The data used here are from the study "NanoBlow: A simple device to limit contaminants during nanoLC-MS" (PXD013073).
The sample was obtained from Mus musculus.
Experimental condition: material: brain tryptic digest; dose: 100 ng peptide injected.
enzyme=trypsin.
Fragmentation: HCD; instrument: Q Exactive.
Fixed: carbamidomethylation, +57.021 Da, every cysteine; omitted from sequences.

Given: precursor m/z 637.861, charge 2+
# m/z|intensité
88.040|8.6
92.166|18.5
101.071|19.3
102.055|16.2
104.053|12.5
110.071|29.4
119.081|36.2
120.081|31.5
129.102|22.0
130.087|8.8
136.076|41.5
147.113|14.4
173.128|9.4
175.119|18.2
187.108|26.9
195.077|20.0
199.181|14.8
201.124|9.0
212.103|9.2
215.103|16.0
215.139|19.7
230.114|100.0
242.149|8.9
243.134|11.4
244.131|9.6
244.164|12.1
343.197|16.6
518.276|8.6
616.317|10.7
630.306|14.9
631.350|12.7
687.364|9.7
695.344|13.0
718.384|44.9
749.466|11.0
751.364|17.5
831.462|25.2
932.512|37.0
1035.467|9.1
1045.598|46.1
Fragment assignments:
* 175.119 = y1
* 631.350 = y5
* 718.384 = y6
* 831.462 = y7
* 932.512 = y8
* 1045.598 = y9
* 230.114 = b2
* 343.197 = b3
* 212.103 = b2-H2O
* 101.071 = Q immonium
Rank 1: TQLTISIQNTR (confident, 99%)
Mods: none; Chemical formula: C53H95N17O19; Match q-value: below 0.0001; Source protein: Rho GTPase-activating protein 26 (Arhgap26, Q6ZQ82); Position in protein: 226-236; Taxon: Mus musculus